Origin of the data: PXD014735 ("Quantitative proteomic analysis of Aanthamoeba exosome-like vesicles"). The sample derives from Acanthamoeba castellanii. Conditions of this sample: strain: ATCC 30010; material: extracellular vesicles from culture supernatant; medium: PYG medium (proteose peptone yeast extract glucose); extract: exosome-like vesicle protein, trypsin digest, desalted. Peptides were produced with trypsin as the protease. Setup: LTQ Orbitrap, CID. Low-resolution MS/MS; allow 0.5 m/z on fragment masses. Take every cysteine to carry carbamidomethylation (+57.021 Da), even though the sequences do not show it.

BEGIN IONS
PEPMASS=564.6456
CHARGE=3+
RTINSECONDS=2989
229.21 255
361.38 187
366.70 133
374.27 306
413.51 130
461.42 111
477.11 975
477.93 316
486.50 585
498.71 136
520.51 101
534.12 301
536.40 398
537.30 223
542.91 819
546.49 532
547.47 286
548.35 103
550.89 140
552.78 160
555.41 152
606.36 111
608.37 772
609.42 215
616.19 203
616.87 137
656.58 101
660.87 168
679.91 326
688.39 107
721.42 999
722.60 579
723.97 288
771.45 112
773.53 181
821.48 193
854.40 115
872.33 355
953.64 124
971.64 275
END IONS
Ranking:
  VEAIAATDTVLFSGAVK, 99%
Formula: C76H126N18O25; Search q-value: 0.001; Protein: Leucine-binding protein domain-containing protein (ACA1_279470, L8H749); Taxon: Acanthamoeba castellanii; Measured neutral mass: 1690.915 Da; Cleavage: one end was not made by the enzyme; Stretches of unproven order: V1-A6, T7-D8, F12-S13, G14-V16
Fragment annotation:
229.21 b2 or y2-NH3
361.38 y7++
374.27 y4
461.42 y9++ or y5
486.50 b10++
542.91 b11++
555.41 b6
608.37 y6
609.42 y6 13C
721.42 y7
722.60 y7 13C
771.45 b8
773.53 b16++
872.33 b9
971.64 b10